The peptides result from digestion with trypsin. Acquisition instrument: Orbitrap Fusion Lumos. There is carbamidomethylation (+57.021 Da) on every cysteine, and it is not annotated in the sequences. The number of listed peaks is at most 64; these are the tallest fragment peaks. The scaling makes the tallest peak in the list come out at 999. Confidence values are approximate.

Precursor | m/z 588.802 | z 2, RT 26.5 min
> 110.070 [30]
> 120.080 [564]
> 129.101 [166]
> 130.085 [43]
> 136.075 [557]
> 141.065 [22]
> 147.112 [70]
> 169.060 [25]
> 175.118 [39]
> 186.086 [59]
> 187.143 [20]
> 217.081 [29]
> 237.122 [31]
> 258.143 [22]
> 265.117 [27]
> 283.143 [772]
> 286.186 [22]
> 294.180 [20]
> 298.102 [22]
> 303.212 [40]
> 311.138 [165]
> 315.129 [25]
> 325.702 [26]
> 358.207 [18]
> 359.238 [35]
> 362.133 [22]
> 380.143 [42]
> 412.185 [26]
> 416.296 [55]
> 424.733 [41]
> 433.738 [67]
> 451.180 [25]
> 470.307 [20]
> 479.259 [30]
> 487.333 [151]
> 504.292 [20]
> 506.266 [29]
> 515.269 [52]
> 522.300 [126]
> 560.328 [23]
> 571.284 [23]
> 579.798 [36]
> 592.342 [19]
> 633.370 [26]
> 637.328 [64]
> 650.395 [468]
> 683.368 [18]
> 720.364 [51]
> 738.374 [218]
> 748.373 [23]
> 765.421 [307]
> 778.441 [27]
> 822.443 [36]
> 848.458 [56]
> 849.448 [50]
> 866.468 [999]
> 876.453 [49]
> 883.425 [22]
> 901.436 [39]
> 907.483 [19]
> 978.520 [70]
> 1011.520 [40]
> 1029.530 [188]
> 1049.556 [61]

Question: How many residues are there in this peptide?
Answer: 9 residues in total.

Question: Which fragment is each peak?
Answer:
ion	m/z
y1	147.112
y2	303.212
y3	416.296
y4	487.333
y5	650.395
y5²⁺	325.702
y6	765.421
y7	866.468
y7²⁺	433.738
y8	1029.530
y8²⁺	515.269
b2	311.138
b3	412.185
y1-H2O	129.101
y1-NH3	130.085
y2-NH3	286.186
y4-NH3	470.307
y5-NH3	633.370
y7-H2O	848.458
y7-NH3	849.448
y7-H2O²⁺	424.733
y8-H2O	1011.520
y8-H2O²⁺	506.266
a2	283.143
parent-H2O²⁺	579.798
int. TD	217.081
int. YT-CO	237.122
int. YT	265.117
int. YTD-H2O	362.133
int. YTD	380.143
int. TDYA	451.180
int. YALR	504.292
immonium F	120.080
immonium Y	136.075

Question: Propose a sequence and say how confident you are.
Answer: FYTDYALRK
Assignment confidence: 0.99
Other candidates: none found
Apparently also in the isolation window: KAAESVINAFK [z=2] - y2 294.180, y4 479.259, y5 592.342, y7 778.441, y8 907.483, y9 978.520, y10 1049.556